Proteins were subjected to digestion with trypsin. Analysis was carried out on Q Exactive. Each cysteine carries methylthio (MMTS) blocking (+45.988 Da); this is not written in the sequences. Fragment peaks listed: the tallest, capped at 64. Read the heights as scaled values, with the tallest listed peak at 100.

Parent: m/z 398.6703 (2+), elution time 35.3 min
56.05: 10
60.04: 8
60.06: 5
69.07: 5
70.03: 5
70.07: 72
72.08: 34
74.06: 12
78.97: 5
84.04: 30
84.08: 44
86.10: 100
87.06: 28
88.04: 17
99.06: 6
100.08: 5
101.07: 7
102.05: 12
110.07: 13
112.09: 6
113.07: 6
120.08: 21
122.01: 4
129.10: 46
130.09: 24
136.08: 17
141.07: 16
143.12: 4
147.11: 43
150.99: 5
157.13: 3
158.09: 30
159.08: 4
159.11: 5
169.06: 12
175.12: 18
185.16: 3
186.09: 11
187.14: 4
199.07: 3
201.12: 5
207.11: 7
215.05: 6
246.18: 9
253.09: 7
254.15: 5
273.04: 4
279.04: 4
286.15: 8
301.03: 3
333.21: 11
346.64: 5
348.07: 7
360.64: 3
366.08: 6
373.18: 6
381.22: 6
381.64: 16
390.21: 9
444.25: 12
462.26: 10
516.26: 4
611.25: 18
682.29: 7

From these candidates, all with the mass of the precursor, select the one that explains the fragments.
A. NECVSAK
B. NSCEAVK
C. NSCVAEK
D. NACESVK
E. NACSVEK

Option D, NACESVK.

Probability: 99%
Ions assigned: imm(S) at 60.04, imm(V) at 72.08, imm(E-H2O) at 84.04, imm(K-NH3) at 84.08, a1 at 87.06, imm(E) at 102.05, y1-H2O at 129.10, y1-NH3 at 130.09, y1 at 147.11, a2 at 158.09, b2-NH3 at 169.06, b2 at 186.09, y2 at 246.18, y3 at 333.21, internal-CES-H2O at 348.07, internal-CES at 366.08, y4-H2O at 444.25, y4 at 462.26, y5 at 611.25, y6 at 682.29